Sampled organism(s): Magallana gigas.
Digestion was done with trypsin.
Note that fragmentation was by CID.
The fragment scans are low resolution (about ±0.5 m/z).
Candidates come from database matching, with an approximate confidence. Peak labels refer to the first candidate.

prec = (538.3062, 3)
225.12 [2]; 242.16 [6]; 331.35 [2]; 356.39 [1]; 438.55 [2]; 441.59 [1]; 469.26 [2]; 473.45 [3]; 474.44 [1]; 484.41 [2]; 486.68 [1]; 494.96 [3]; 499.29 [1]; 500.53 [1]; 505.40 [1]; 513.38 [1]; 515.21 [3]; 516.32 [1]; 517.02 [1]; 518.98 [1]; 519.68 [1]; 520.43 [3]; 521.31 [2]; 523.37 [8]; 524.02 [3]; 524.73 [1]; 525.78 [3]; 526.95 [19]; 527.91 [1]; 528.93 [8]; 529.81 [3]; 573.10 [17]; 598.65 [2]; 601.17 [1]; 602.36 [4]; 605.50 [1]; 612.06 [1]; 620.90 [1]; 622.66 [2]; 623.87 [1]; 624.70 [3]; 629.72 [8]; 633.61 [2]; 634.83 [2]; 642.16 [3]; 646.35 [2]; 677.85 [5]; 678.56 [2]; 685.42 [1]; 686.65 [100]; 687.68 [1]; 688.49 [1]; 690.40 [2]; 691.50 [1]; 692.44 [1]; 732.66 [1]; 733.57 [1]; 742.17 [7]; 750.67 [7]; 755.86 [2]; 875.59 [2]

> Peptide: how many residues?
14 residues long.

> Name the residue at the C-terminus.
Lysine, written K.

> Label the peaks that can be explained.
b2-NH3 = 225.12; b2 = 242.16; y3 = 331.35; y9 2+ = 523.37; y10 2+ = 573.10; y11 2+ = 629.72; b11 2+ = 642.16; y12 2+ = 686.65; y13 2+ = 750.67

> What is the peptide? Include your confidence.
LQNLVRENLSDIAK, 0.99

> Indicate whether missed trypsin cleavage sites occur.
After R6; 1 in total.

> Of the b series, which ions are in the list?
b2 and b11.

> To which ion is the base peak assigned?
At m/z 686.65: y12 2+, corresponding to the last 12 residues (NLVRENLSDIAK), charge 2+.